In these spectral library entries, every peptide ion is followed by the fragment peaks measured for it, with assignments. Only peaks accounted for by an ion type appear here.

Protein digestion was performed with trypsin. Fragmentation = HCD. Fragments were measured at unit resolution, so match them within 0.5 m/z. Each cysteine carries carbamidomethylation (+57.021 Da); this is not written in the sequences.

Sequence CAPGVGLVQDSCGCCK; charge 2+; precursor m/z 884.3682
<peaks>
204.05  48 a2
232.07  15 b2
307.12  14 y2
311.08  26 b3-H2O
386.09  18 b4
684.27  16 y5
768.78  14 y14^2+
771.21  56 y6
772.28  27 y6 iso1
1014.33  46 y8
1113.52  31 y9
1226.61  22 y10 or b12-H2O
1283.44  100 y11
1284.36  52 y11 iso1
1382.50  16 y12
1536.46  24 y14
</peaks>
Certainty: high, 99%

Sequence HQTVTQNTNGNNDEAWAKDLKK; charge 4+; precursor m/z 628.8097
<peaks>
147.11  51 y1
159.08  57 immonium W
249.00  29 b2-NH3
266.07  100 b2
275.13  44 y2
284.04  37 b5^2+
367.10  72 b3
388.21  28 y3
448.17  47 b4-H2O
466.21  68 b4
503.28  33 y4
549.24  84 b5-H2O
567.19  47 b5
631.33  33 y5
695.31  55 b6
702.41  48 y6
703.35  23 y6 iso1
744.78  35 y13^2+
809.31  45 b7
888.46  64 y7
959.50  37 y8
960.52  24 y8 iso1
1088.54  27 y9
</peaks>
Certainty: high, 99%

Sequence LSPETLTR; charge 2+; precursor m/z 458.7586
<peaks>
158.05  9 y1-NH3
173.09  34 a2
175.08  34 y1
201.03  16 b2
259.14  10 y2-NH3
276.01  10 y2
310.03  7 y5^2+
358.61  47 y6^2+
389.19  16 y3
490.24  100 y4
491.08  9 y4 iso1
601.28  19 y5-H2O
602.19  8 y5-H2O iso1
619.29  81 y5
620.28  17 y5 iso1
716.29  78 y6
803.41  10 y7
</peaks>
Certainty: high, 99%

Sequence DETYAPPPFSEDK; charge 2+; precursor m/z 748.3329
<peaks>
136.05  20 immonium Y
217.10  18 a2
245.05  41 b2
328.03  55 b3-H2O
346.09  29 b3
410.12  6 y7^2+
458.65  4 y8^2+
478.13  8 y4
491.06  17 b4-H2O
691.28  10 y12^2+
704.22  5 y6-H2O
722.27  29 y6
723.27  8 y6 iso1
801.30  11 y7-H2O
819.30  68 y7
820.26  23 y7 iso1
898.33  7 y8-H2O
916.42  100 y8
917.33  28 y8 iso1
987.39  12 y9
988.33  9 y9 iso1
</peaks>
Certainty: high, 99%

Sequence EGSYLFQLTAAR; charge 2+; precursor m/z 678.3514
<peaks>
120.07  46 immonium F
136.03  77 immonium Y
158.11  10 y1-NH3
169.03  15 b2-H2O
175.05  20 y1
229.02  10 y2-NH3
246.18  11 y2
256.09  21 b3-H2O
274.07  16 b3
418.21  35 y4
531.25  31 y5
659.27  41 y6
806.41  93 y7
807.39  100 b7-H2O
808.38  30 b7-H2O iso1
919.52  41 y8
920.42  84 b8-H2O
</peaks>
Certainty: high, 99%